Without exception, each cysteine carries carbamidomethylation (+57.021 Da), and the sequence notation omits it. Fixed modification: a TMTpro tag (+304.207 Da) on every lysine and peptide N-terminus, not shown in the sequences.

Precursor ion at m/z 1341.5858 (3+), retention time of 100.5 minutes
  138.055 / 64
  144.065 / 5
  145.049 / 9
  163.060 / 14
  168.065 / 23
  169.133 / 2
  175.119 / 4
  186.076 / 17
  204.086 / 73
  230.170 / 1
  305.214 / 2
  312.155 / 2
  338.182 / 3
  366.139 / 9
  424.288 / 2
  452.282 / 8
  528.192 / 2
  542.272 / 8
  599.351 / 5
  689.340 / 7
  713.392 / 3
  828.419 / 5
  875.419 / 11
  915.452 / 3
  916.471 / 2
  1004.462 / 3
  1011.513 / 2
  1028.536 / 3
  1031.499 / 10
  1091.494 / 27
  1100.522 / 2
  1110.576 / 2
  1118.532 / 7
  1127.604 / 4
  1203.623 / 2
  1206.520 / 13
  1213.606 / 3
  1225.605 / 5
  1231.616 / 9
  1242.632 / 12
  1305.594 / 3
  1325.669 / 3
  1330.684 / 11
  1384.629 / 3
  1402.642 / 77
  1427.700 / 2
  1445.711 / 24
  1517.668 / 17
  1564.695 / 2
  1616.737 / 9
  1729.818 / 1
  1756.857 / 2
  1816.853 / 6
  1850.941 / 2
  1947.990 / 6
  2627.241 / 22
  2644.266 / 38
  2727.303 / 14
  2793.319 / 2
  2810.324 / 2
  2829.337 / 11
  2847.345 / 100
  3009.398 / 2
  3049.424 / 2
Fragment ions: 175.119 [y(1) +R], 338.182 [y(2) +Y], 542.272 [y(4) +GF], 689.340 [y(5) +F], 875.419 [y(6) +W], 1004.462 [y(7) +E], 1091.494 [y(8) +S], 1206.520 [y(9) +D], 1305.594 [y(10) +V], 1402.642 [y(11) +P], 1517.668 [y(12) +D], 1616.737 [y(13) +V], 1729.818 [y(14) +I], 1816.853 [y(15) +S], 452.282 [b(1) +F], 599.351 [b(2) +F], 713.392 [b(3) +N], 828.419 [b(4) +D], 915.452 [b(5) +S], 1028.536 [b(6) +I], 1127.604 [b(7) +V], 1242.632 [b(8) +D], 1384.629 [y(11)-H2O], 1011.513 [b(6)-NH3], 1110.576 [b(7)-NH3], 1225.605 [b(8)-NH3], 424.288 [a(1)], 138.055 [HexNAc fragment oxonium], 144.065 [HexNAc fragment oxonium], 168.065 [HexNAc-2H2O oxonium], 186.076 [HexNAc-H2O oxonium], 204.086 [HexNAc oxonium], 366.139 [HexHexNAc oxonium], 528.192 [Hex2HexNAc oxonium], 2644.266 [Y0], 2847.345 [Y1], 312.155 [int(VDP)], 305.214 [cleaved tag]
Proposed peptide: FFN[+1378.4757]DSIVDPVDSEWFGFYR (prob. 90%)
PTMs: an N-glycan of composition HexNAc2Hex6 on N3 | Precursor error: -0.2 ppm | Explained intensity: 77% | Bonds covered: 17 of 18 | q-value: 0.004 | Taxon: Rattus norvegicus | Observed mass: 4021.736 Da | Order taken from the database: G16-F17

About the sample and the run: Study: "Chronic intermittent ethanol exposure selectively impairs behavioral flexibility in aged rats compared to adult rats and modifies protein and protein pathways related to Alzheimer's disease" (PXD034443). This one is from Rattus norvegicus. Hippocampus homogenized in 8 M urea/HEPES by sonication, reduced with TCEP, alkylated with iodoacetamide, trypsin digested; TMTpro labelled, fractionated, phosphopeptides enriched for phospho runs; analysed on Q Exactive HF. Sample details: material: hippocampus; time: aged (70 weeks old at start); tmt mix: ethanol gavage and water gavage rats; fraction: 2. The peptides result from digestion with trypsin. What were the spectra measured on? Q Exactive HF.